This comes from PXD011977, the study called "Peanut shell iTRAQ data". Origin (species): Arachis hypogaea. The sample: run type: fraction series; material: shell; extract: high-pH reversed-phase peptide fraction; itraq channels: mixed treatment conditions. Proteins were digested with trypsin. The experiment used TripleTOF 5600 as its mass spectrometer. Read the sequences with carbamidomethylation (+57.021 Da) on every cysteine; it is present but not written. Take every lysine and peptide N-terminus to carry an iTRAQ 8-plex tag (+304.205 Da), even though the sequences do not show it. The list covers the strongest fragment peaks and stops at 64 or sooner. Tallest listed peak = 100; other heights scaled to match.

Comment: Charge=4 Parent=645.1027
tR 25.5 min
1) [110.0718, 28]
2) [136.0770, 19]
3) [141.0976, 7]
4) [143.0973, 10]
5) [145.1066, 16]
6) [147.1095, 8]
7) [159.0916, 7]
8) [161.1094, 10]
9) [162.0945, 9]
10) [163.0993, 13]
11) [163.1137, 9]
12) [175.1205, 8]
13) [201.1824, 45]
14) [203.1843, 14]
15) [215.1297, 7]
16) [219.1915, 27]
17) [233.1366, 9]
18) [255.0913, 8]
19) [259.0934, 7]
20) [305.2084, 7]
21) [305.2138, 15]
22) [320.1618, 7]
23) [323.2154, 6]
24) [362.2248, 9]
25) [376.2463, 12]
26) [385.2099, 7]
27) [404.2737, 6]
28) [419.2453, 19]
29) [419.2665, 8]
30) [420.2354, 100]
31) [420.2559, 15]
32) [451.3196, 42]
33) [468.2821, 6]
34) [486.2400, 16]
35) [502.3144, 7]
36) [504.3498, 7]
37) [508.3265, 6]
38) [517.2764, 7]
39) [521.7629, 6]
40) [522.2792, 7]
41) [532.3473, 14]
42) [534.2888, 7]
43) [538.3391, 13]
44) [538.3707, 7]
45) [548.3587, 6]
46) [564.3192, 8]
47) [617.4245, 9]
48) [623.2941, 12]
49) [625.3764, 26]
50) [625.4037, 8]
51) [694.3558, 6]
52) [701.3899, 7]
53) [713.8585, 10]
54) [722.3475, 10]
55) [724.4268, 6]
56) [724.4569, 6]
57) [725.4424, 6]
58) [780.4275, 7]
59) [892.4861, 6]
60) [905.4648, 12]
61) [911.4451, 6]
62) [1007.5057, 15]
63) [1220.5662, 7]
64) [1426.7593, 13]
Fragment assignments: y1 = 451.3196, y2 = 538.3391, y3 = 625.3764, y4 = 724.4569, y5 2+ = 419.2665, b1 = 420.2354, b5 = 905.4648, b6 2+ = 521.7629, b10 2+ = 713.8585, y14-NH3 2+ = 892.4861, immonium H = 110.0718, immonium Y = 136.0770, cleaved tag = 305.2084
Candidates:
1) DPPYQHVGIDVNTLVSSK: high
Precursor error: -9.4 ppm
Matched intensity: 35%
Bonds covered: 9 of 17
Measured neutral mass: 2576.382 Da